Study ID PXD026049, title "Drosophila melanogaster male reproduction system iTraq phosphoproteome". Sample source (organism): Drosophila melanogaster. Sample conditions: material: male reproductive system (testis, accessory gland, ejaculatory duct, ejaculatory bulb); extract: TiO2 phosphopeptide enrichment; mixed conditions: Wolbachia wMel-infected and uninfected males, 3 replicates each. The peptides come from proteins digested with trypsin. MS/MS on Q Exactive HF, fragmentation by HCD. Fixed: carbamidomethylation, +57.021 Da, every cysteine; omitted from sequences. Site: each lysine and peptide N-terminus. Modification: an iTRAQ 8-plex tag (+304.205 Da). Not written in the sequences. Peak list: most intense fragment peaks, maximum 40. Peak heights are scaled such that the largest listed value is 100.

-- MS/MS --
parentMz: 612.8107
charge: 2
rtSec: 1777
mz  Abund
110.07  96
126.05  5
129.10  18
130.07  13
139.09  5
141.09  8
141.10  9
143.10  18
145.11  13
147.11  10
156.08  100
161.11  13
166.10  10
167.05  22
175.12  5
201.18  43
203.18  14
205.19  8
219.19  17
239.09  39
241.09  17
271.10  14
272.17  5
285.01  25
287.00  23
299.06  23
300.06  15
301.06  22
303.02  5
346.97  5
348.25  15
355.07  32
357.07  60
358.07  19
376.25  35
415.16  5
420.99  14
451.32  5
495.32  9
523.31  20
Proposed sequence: AFLSSSGDH (secure)
Modified residues: only the fixed ones
What each peak is: imm. H 110.07 | y1 156.08 | y2 271.10 | a1 348.25 | b1 376.25 | y4 415.16 | a2 495.32 | b2 523.31